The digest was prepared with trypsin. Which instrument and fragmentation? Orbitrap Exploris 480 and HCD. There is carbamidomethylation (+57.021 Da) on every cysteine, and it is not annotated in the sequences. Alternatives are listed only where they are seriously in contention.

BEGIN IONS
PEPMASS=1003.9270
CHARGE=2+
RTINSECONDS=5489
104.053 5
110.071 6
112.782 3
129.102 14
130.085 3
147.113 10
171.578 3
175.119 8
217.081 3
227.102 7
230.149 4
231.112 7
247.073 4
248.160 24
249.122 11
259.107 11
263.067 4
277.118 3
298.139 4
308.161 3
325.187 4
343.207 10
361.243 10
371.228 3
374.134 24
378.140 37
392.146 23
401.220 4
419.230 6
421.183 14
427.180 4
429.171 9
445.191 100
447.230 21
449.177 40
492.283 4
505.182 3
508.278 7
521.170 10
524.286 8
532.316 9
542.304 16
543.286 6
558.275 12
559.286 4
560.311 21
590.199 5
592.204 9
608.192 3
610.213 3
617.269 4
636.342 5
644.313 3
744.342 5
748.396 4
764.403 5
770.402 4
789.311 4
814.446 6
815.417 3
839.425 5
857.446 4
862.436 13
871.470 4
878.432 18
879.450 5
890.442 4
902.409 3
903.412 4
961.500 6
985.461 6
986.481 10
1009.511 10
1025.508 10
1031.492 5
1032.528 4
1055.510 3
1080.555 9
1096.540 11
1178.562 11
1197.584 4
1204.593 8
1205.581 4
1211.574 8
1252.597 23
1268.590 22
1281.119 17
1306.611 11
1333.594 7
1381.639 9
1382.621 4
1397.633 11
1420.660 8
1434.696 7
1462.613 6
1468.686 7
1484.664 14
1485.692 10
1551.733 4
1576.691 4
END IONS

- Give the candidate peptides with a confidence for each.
  #1 EFDMSEGDAFNQQM[Oxidation]ITK (0.99)

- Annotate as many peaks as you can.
  104.053 (immonium M), 129.102 (y1-H2O), 130.085 (y1-NH3), 147.113 (y1), 230.149 (y2-H2O), 248.160 (y2), 249.122 (a2), 259.107 (b2-H2O), 277.118 (b2), 361.243 (y3), 374.134 (b3-H2O), 392.146 (b3), 505.182 (b4-H2O), 508.278 (y4), 592.204 (b5-H2O), 610.213 (b5), 636.342 (y5), 764.403 (y6), 814.446 (y7-CH4SO), 878.432 (y7), 1025.508 (y8), 1096.540 (y9), 1204.593 (y11-CH4SO), 1211.574 (y10), 1268.590 (y11), 1397.633 (y12), 1420.660 (y13-CH4SO), 1484.664 (y13)

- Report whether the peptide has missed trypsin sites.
  None present.

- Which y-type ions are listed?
  y1, y2, y3, y4, y5, y6, y7, y8, y9, y10, y11, y12 and y13.